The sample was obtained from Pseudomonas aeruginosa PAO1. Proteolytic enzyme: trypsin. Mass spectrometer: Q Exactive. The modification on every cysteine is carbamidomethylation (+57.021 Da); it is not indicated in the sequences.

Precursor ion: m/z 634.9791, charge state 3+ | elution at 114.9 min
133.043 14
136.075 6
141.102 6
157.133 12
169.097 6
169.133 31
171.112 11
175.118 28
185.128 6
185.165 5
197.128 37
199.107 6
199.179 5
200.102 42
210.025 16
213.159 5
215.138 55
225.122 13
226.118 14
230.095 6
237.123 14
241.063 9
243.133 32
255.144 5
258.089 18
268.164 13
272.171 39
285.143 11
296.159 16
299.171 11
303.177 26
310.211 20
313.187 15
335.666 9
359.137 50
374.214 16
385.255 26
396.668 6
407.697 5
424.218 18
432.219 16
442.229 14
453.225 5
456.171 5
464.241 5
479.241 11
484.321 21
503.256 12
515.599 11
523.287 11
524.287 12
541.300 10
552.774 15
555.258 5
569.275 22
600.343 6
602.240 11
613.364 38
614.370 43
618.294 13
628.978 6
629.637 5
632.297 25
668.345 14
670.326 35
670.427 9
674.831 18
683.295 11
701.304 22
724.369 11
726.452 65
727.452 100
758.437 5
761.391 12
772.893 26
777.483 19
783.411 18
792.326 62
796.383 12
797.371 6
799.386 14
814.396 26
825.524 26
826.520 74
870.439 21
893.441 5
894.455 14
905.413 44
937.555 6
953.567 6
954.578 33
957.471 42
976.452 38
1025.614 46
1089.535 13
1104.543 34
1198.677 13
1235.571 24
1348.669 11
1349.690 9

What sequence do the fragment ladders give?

At charge 3+, a precursor m/z of 634.9791 gives a neutral mass of 1901.915 Da.

y series (read from the C-terminus; start 19.018, water plus a proton):
y1 175.118: +156.100 = R
y ion 303.177: +128.059 = a gap consistent with Q, or A + G
y ion 432.219: +129.042 = E
y ion 569.275: +137.056 = H
y ion 670.326: +101.051 = T
y ion 783.411: +113.085 = L/I
y ion 870.439: +87.028 = S
y ion 957.471: +87.032 = S
y ion 1104.543: +147.072 = F
y ion 1235.571: +131.028 = M
y ion 1348.669: +113.098 = L/I
MH+ - last y ion: 554.25 = a gap that this step does not resolve

b ladder from the N-terminus, baseline proton = 1.007:
b2 258.089: +257.082 = a gap consistent with C(+57.02) + P, or E + Q
b3 359.137: +101.048 = T
b5 555.258: +196.121 = a gap consistent with P + V
b6 668.345: +113.087 = L/I
b7 799.386: +131.041 = M

Result: [257.082]T[196.121]LMFSSLTHE[128.059]R, incomplete where a mass is shown. I and L are not distinguished.

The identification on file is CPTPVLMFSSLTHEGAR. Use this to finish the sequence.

C[+57.0215]P accounts for the 257.082 gap (calc. 257.083).
PV accounts for the 196.121 gap (calc. 196.121).
GA accounts for the 128.059 gap (calc. 128.059).
Total: 1901.913 Da calculated, 1901.915 Da from the precursor.

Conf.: 0.99
Assigned peaks:
y1	175.118
y3	303.177
y4	432.219
y5	569.275
y5++	285.143
y6	670.326
y6++	335.666
y7	783.411
y8	870.439
y9	957.471
y9++	479.241
y10	1104.543
y10++	552.774
y11	1235.571
y11++	618.294
y12	1348.669
y12++	674.831
y13++	724.369
y14++	772.893
y14+++	515.599
b2	258.089
b3	359.137
b5	555.258
b6	668.345
b7	799.386
a1	133.043
a2	230.095
precursor-H2O+++	628.978
internal-PTP	296.159
internal-PVL	310.211
Likely also present: QAGSEEVLLALCEEAQR (3+, m/z 634.98): b2 200.102, y3 374.214, y4 503.256, b6 602.240, y5 632.297, b7 701.304, y6 792.326, b8 814.396, y7 905.413, y8 976.452, y9 1089.535